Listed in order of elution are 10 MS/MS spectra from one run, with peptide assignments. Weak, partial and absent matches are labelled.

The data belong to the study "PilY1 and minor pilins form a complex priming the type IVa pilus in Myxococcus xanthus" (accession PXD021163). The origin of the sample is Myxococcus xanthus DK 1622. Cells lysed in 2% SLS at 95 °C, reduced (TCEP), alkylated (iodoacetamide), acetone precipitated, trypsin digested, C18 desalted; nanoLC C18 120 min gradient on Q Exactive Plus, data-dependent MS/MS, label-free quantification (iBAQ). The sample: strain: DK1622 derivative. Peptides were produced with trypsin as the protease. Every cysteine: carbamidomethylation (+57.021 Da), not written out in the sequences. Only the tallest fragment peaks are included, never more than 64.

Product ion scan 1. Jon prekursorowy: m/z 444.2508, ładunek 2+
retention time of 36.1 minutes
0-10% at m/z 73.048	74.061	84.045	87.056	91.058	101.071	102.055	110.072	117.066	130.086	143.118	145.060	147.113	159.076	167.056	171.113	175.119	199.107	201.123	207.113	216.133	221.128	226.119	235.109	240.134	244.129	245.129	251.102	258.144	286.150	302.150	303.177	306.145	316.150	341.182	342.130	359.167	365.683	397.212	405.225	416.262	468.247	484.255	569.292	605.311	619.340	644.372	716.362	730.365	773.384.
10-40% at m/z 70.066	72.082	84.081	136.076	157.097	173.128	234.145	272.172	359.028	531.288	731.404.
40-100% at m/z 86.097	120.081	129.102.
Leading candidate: GVSLDIQR
Posterior probability: 99%
Other contenders: n/a
Precursor error: -0.2 ppm
Backbone bonds with an ion: 6 of 7
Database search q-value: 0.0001
Taxon: Myxococcus xanthus
Order not shown by the fragments: G1-V2
Annotated peaks:
| m/z | ion |
|---|---|
| 175.119 | y1 |
| 303.177 | y2 |
| 416.262 | y3 |
| 531.288 | y4 |
| 644.372 | y5 |
| 731.404 | y6 |
| 157.097 | b2 |
| 244.129 | b3 |
| 286.150 | y2-NH3 |
| 226.119 | b3-H2O |
| 129.102 | a2 |
| 216.133 | a3 |
| 173.128 | int(SL-CO) |
| 201.123 | int(SL) |
| 316.150 | int(SLD) |
| 72.082 | imm. V |
| 84.045 | imm. Q-NH3 |
| 86.097 | imm. L/I |
| 101.071 | imm. Q |
Probably mixed in: LGFTAYSK [z=2] - y1 147.113, b2 171.113, y2 234.145, y4 468.247, y5 569.292, y6 716.362, y7 773.384

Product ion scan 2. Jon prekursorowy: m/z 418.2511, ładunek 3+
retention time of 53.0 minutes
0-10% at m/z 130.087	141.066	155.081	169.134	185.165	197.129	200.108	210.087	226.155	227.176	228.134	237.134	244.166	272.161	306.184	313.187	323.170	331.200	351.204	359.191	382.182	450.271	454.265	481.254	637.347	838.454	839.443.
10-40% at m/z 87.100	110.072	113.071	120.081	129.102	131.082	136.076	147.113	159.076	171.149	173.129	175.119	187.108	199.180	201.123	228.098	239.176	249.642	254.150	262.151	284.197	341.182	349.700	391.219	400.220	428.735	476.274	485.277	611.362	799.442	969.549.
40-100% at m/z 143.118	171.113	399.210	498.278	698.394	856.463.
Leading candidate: LGILGTSIVHSR
Posterior probability: 99%
Other contenders: n/a
Precursor error: +1.2 ppm
Backbone bonds with an ion: 10 of 11
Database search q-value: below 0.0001
Taxon: Myxococcus xanthus
Order not shown by the fragments: L1-G2
Annotated peaks:
| m/z | ion |
|---|---|
| 175.119 | y1 |
| 262.151 | y2 |
| 399.210 | y3 |
| 200.108 | y3++ |
| 498.278 | y4 |
| 249.642 | y4++ |
| 611.362 | y5 |
| 306.184 | y5++ |
| 698.394 | y6 |
| 349.700 | y6++ |
| 799.442 | y7 |
| 400.220 | y7++ |
| 856.463 | y8 |
| 428.735 | y8++ |
| 969.549 | y9 |
| 485.277 | y9++ |
| 171.113 | b2 |
| 284.197 | b3 |
| 382.182 | y3-NH3 |
| 481.254 | y4-NH3 |
| 391.219 | y7-H2O++ |
| 838.454 | y8-H2O |
| 839.443 | y8-NH3 |
| 476.274 | y9-H2O++ |
| 143.118 | a2 |
| 131.082 | int(GT-CO) |
| 141.066 | int(GT-H2O) |
| 159.076 | int(GT) |
| 173.129 | int(SI-CO) |
| 199.180 | int(IL-CO) |
| 201.123 | int(SI) |
| 227.176 | int(IL) |
| 237.134 | int(VH) |
| 254.150 | int(LGT-H2O) |
| 272.161 | int(LGT) |
| 359.191 | int(LGTS) |
| 110.072 | imm. H |

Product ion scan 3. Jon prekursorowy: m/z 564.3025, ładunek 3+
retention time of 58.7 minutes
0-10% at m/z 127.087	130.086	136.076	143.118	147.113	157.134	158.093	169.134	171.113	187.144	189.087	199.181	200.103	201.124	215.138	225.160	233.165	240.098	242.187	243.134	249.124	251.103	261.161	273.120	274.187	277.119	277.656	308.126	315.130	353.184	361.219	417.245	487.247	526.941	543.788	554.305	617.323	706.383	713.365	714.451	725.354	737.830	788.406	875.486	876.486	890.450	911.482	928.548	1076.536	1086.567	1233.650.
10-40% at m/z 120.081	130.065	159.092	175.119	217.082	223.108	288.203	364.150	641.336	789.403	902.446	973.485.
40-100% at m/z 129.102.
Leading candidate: LKSEFLANFSHEIR
Posterior probability: 99%
Other contenders: n/a
Precursor error: +1.1 ppm
Backbone bonds with an ion: 12 of 13
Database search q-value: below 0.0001
Taxon: Myxococcus xanthus
Order not shown by the fragments: S3-E4
Annotated peaks:
| m/z | ion |
|---|---|
| 175.119 | y1 |
| 288.203 | y2 |
| 417.245 | y3 |
| 554.305 | y4 |
| 277.656 | y4++ |
| 641.336 | y5 |
| 788.406 | y6 |
| 902.446 | y7 |
| 973.485 | y8 |
| 487.247 | y8++ |
| 1086.567 | y9 |
| 543.788 | y9++ |
| 617.323 | y10++ |
| 725.354 | y12++ |
| 789.403 | y13++ |
| 242.187 | b2 |
| 158.093 | y1-NH3 |
| 225.160 | b2-NH3 |
| 364.150 | int(SEF) |
| 120.081 | imm. F |

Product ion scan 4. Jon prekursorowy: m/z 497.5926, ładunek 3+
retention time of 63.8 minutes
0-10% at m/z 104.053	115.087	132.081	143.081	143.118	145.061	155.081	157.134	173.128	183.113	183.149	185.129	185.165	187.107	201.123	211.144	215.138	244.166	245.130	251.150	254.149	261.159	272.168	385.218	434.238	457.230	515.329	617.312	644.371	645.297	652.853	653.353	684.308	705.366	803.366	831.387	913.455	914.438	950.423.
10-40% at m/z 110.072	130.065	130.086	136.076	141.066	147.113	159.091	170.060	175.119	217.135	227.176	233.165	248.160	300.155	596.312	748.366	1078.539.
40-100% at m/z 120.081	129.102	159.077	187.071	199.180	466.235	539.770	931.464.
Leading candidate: DALIFPERDWTK
Posterior probability: 50%
Other contenders: DALLFPERDWTK (50%)
Annotated peaks under the best match:
| m/z | ion |
|---|---|
| 147.113 | y1 |
| 248.160 | y2 |
| 434.238 | y3 |
| 705.366 | y5 |
| 931.464 | y7 |
| 466.235 | y7++ |
| 1078.539 | y8 |
| 539.770 | y8++ |
| 596.312 | y9++ |
| 652.853 | y10++ |
| 187.071 | b2 |
| 300.155 | b3 |
| 129.102 | y1-H2O |
| 130.086 | y1-NH3 |
| 913.455 | y7-H2O |
| 914.438 | y7-NH3 |
| 457.230 | y7-H2O++ |
| 159.077 | a2 |
| 157.134 | int(AL-CO) |
| 185.129 | int(AL) |
| 199.180 | int(LI-CO) |
| 217.135 | int(FP-CO) |
| 227.176 | int(LI) |
| 233.165 | int(IF-CO) |
| 245.130 | int(FP) |
| 261.159 | int(IF) |
| 684.308 | int(PERDW) |
| 120.081 | imm. F |
| 159.091 | imm. W |
| 653.353 | y10++ isotope |

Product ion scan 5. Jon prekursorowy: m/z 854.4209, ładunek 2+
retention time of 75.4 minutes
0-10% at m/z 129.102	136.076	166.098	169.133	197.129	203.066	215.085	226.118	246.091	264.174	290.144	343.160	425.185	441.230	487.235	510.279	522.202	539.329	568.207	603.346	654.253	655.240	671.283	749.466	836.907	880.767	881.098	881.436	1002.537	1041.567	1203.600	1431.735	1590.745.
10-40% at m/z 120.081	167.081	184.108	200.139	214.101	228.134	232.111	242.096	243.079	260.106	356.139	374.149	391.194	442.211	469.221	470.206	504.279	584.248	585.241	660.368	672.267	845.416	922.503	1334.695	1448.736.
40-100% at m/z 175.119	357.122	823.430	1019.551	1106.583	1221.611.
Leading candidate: QMNLDSPVYGVLTDR
Posterior probability: 99%
Other contenders: n/a
Precursor error: -1.5 ppm
Backbone bonds with an ion: 13 of 14
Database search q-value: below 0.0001
Taxon: Myxococcus xanthus
Order not shown by the fragments: Q1-M2
Annotated peaks:
| m/z | ion |
|---|---|
| 175.119 | y1 |
| 290.144 | y2 |
| 391.194 | y3 |
| 504.279 | y4 |
| 603.346 | y5 |
| 660.368 | y6 |
| 823.430 | y7 |
| 922.503 | y8 |
| 1019.551 | y9 |
| 510.279 | y9++ |
| 1106.583 | y10 |
| 1221.611 | y11 |
| 1334.695 | y12 |
| 1448.736 | y13 |
| 260.106 | b2 |
| 374.149 | b3 |
| 487.235 | b4 |
| 1203.600 | y11-H2O |
| 242.096 | b2-H2O |
| 243.079 | b2-NH3 |
| 356.139 | b3-H2O |
| 357.122 | b3-NH3 |
| 469.221 | b4-H2O |
| 470.206 | b4-NH3 |
| 584.248 | b5-H2O |
| 671.283 | b6-H2O |
| 672.267 | b6-NH3 |
| 232.111 | a2 |
| 845.416 | parent-H2O++ |
| 169.133 | int(PV-CO) |
| 197.129 | int(PV) |
| 200.139 | int(NL-CO) |
| 203.066 | int(DS) |
| 228.134 | int(NL) |
| 246.091 | int(MN) |
| 343.160 | int(NLD) |
| 136.076 | imm. Y |

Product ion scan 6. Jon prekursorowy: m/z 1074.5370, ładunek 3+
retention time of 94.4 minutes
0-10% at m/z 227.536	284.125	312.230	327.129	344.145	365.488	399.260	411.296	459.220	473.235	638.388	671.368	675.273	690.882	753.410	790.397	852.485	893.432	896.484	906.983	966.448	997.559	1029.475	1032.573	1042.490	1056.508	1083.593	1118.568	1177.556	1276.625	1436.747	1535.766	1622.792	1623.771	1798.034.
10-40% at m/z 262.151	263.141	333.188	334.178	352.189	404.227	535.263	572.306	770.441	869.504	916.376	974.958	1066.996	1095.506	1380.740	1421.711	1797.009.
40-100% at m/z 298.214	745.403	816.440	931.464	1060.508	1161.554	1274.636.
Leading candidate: VVVLSSANVYGPSPDNSNFLTEDAPLMAASR
Posterior probability: 90%
Other contenders: n/a
Precursor error: +5.6 ppm
Backbone bonds with an ion: 20 of 30
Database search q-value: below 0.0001
Taxon: Myxococcus xanthus
Order not shown by the fragments: S5-N8, P12-S13, P14-N16, P25-L26, S30-R31
Annotated peaks:
| m/z | ion |
|---|---|
| 262.151 | y2 |
| 333.188 | y3 |
| 404.227 | y4 |
| 535.263 | y5 |
| 745.403 | y7 |
| 816.440 | y8 |
| 931.464 | y9 |
| 1060.508 | y10 |
| 1161.554 | y11 |
| 1274.636 | y12 |
| 1421.711 | y13 |
| 1535.766 | y14 |
| 1622.792 | y15 |
| 974.958 | y18++ |
| 1066.996 | y20++ |
| 1095.506 | y21++ |
| 298.214 | b3 |
| 411.296 | b4 |
| 770.441 | b8 |
| 869.504 | b9 |
| 1032.573 | b10 |
| 1042.490 | y10-H2O |
| 966.448 | y18-NH3++ |
| 638.388 | b7-H2O |
| 753.410 | b8-NH3 |
| 852.485 | b9-NH3 |
| 263.141 | int(VY) |
| 284.125 | int(DAP) |
| 312.230 | int(VVL) |
| 327.129 | int(PDN) |
| 399.260 | int(VVLS) |
| 675.273 | int(PDNSNF) |

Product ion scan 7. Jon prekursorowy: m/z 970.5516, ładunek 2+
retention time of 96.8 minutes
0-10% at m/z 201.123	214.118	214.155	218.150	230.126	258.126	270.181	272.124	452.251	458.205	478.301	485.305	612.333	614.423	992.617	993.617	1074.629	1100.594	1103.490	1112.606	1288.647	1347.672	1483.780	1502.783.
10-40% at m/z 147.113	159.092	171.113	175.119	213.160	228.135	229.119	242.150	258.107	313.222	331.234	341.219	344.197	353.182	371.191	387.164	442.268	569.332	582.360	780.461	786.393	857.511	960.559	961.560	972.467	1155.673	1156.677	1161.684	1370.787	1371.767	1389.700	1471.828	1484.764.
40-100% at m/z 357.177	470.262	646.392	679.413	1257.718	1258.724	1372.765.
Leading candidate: VEQLVNPSLSNLPAFLAK
Posterior probability: 90%
Other contenders: n/a
Precursor error: +5.6 ppm
Backbone bonds with an ion: 11 of 17
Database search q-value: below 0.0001
Taxon: Myxococcus xanthus
Order not shown by the fragments: V1-E2, P7-L9, S10-L12, P13-A14
Annotated peaks:
| m/z | ion |
|---|---|
| 147.113 | y1 |
| 218.150 | y2 |
| 331.234 | y3 |
| 478.301 | y4 |
| 646.392 | y6 |
| 960.559 | y9 |
| 1257.718 | y12 |
| 1371.767 | y13 |
| 229.119 | b2 |
| 357.177 | b3 |
| 470.262 | b4 |
| 569.332 | b5 |
| 313.222 | y3-H2O |
| 452.251 | b4-H2O |
| 201.123 | a2 |
| 442.268 | a4 |
| 341.219 | int(QLV) |
| 353.182 | int(EQL-H2O) |
| 371.191 | int(EQL) |
| 612.333 | int(PSLSNL) |
Probably mixed in: WAEALDVYLVTPPPQLK [z=2] - b2 258.126, b3 387.164, b4 458.205, y4 485.305, y5 582.360, y6 679.413, y7 780.461, y9 992.617, y10 1155.673

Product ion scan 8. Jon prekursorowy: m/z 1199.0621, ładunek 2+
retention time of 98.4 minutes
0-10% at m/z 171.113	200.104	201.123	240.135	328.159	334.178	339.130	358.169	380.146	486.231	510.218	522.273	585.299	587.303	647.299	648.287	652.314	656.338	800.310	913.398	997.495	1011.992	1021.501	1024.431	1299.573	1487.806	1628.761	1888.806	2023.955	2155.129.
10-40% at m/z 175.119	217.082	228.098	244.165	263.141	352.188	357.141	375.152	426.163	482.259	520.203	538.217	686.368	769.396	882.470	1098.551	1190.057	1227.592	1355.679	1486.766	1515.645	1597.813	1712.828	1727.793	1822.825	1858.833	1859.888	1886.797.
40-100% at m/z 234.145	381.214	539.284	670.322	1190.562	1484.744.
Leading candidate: GTSEYFDLEKETDLVMGTFSK
Posterior probability: 99%
Other contenders: n/a
Precursor error: +0.1 ppm
Backbone bonds with an ion: 16 of 20
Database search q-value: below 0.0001
Taxon: Myxococcus xanthus
Order not shown by the fragments: G1-E4, S20-K21
Annotated peaks:
| m/z | ion |
|---|---|
| 234.145 | y2 |
| 381.214 | y3 |
| 482.259 | y4 |
| 539.284 | y5 |
| 670.322 | y6 |
| 769.396 | y7 |
| 882.470 | y8 |
| 997.495 | y9 |
| 1098.551 | y10 |
| 1227.592 | y11 |
| 1355.679 | y12 |
| 1484.744 | y13 |
| 1597.813 | y14 |
| 1712.828 | y15 |
| 1859.888 | y16 |
| 1011.992 | y17++ |
| 375.152 | b4 |
| 538.217 | b5 |
| 800.310 | b7 |
| 913.398 | b8 |
| 1299.573 | b11 |
| 1515.645 | b13 |
| 1628.761 | b14 |
| 1727.793 | b15 |
| 1858.833 | b16 |
| 652.314 | y6-H2O |
| 228.098 | b3-H2O |
| 357.141 | b4-H2O |
| 520.203 | b5-H2O |
| 1024.431 | b9-H2O |
| 510.218 | a5 |
| 1190.057 | parent-H2O++ |
| 1190.562 | parent-NH3++ |
| 217.082 | int(SE) |
| 380.146 | int(SEY) |
| 426.163 | int(YFD) |

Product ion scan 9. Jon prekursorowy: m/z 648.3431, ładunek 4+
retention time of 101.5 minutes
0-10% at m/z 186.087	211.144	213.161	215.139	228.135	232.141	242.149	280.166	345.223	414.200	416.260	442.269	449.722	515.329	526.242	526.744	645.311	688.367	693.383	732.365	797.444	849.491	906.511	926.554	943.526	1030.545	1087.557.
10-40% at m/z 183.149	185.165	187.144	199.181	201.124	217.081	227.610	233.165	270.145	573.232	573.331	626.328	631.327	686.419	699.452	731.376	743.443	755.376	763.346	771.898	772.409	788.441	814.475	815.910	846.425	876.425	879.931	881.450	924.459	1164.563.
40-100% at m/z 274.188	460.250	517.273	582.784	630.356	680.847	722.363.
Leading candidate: REGDDLHLDLPVTVSEALLGADVR
Posterior probability: 99%
Other contenders: n/a
Precursor error: +1.3 ppm
Backbone bonds with an ion: 13 of 23
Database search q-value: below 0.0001
Taxon: Myxococcus xanthus
Order not shown by the fragments: R1-D5, L6-D9, P11-V12, A21-D22, V23-R24
Annotated peaks:
| m/z | ion |
|---|---|
| 274.188 | y2 |
| 460.250 | y4 |
| 517.273 | y5 |
| 630.356 | y6 |
| 743.443 | y7 |
| 814.475 | y8 |
| 943.526 | y9 |
| 1030.545 | y10 |
| 573.232 | b5 |
| 526.242 | b9++ |
| 1164.563 | b10 |
| 582.784 | b10++ |
| 680.847 | b12++ |
| 731.376 | b13++ |
| 924.459 | b17++ |
| 797.444 | y8-NH3 |
| 722.363 | b13-H2O++ |
| 771.898 | b14-H2O++ |
| 815.910 | b15-NH3++ |
| 879.931 | b16-H2O++ |
| 183.149 | int(LP-CO) |
| 201.124 | int(VT) |
| 211.144 | int(LP) |
| 217.081 | int(SE) |
| 242.149 | int(LGA) |
| 526.744 | b9++ isotope |

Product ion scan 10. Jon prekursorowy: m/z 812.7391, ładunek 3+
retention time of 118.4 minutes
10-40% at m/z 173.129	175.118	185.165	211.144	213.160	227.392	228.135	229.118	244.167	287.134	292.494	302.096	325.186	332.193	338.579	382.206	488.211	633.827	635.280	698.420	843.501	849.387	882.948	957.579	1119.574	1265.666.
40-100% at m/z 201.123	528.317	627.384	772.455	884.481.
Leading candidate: GDEVSLAFPGFADFVDAAVPVGQK
Posterior probability: 90%
Other contenders: n/a
Precursor error: -2.2 ppm
Backbone bonds with an ion: 7 of 23
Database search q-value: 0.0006
Taxon: Myxococcus xanthus
Order not shown by the fragments: G1-E3, V4-A7, F8-V15, D16-A17, P20-V21, G22-K24
Annotated peaks:
| m/z | ion |
|---|---|
| 332.193 | y3 |
| 528.317 | y5 |
| 627.384 | y6 |
| 698.420 | y7 |
| 884.481 | y9 |
| 882.948 | y17++ |
| 302.096 | b3 |
| 382.206 | int(PVGQ) |
| 488.211 | int(PGFAD) |
| 635.280 | int(PGFADF) |